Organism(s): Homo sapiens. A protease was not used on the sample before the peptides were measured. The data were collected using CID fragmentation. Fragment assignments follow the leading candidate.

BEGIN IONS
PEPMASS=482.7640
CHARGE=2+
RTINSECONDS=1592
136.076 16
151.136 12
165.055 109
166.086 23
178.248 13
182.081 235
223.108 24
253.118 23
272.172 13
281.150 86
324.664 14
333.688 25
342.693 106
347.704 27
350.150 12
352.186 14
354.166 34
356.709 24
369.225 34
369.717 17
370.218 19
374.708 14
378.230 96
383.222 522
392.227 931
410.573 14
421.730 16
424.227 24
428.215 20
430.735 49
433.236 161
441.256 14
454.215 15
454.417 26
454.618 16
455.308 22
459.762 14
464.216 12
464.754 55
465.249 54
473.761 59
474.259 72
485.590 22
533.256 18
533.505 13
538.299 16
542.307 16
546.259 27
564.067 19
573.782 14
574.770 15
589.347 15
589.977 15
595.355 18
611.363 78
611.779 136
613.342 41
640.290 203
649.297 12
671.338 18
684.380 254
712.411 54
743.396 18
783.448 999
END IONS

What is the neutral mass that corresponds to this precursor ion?
A neutral mass of 963.513 Da follows from (m/z − 1.00728) × 2.

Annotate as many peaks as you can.
imm(Y) at 136.08, y1 at 182.08, y2 at 281.15, b8-H2O^2 at 333.69, b8^2 at 342.69, y3 at 352.19, b4 at 370.22, b9-H2O^2 at 383.22, b9^2 at 392.23, b5-NH3 at 424.23, b5 at 441.26, prec-H2O^2 at 473.76, b6 at 542.31, b7 at 613.34, b8 at 684.38, b9 at 783.45

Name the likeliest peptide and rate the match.
GRVGATAAVY
Posterior probability: 99%

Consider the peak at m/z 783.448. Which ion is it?
The peak at m/z 783.448 is the ion b9, which here means the first 9 residues (GRVGATAAV), charge 1+.